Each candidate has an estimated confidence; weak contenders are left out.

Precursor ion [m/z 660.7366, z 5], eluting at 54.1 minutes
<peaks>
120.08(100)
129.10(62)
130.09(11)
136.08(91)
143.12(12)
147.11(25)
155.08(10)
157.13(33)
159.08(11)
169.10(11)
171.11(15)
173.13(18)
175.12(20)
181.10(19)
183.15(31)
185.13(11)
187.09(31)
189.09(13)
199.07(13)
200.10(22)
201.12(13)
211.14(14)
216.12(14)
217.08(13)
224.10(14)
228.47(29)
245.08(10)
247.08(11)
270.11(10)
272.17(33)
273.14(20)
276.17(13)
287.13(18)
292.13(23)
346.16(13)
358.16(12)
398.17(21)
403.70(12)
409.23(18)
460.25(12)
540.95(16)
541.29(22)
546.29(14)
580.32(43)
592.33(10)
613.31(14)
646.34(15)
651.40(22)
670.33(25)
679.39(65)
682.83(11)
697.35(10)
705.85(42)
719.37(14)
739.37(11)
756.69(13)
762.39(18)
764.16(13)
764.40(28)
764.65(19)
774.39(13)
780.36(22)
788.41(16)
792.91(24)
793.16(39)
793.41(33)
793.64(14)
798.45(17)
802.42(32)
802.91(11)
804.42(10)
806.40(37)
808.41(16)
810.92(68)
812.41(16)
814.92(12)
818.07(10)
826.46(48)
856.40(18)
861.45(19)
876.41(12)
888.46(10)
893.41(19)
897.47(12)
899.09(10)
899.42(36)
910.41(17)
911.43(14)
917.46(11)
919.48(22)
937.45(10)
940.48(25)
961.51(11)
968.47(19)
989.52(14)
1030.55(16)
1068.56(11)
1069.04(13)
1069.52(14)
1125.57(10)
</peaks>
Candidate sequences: {"MDTEEARPAKRPVFPPLCGDGLLSGKEETR": "90%"}
Modified residues: none
Molecular formula: C141H231N41O46S2
Calculated mass: 3298.6438 Da
Share of listed intensity explained: 13%
Backbone bonds with an ion: 9 of 29
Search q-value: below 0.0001
Observed mass: 3298.647 Da
Stretches of unproven order: M1-D2, T3-F14, C18-L22, G25-E28
Matched peaks: 120.08 (imm. F), 175.12 (y(1)), 247.08 (b(2)), 276.17 (y(2)), 403.70 (y(7)^2), 460.25 (y(8)^2), 682.83 (y(13)^2), 719.37 (y(6)), 739.37 (y(14)^2), 806.40 (y(7)), 814.92 (b(14)^2), 919.48 (y(8))

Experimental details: The biological material was derived from Homo sapiens. Recorded for this sample: strain: HEK-293T; material: nuclear extract; extract: mNeonGreen-Trap immunoprecipitation. Proteolysis was carried out with trypsin. Which instrument and fragmentation? Orbitrap Exploris 480 and HCD.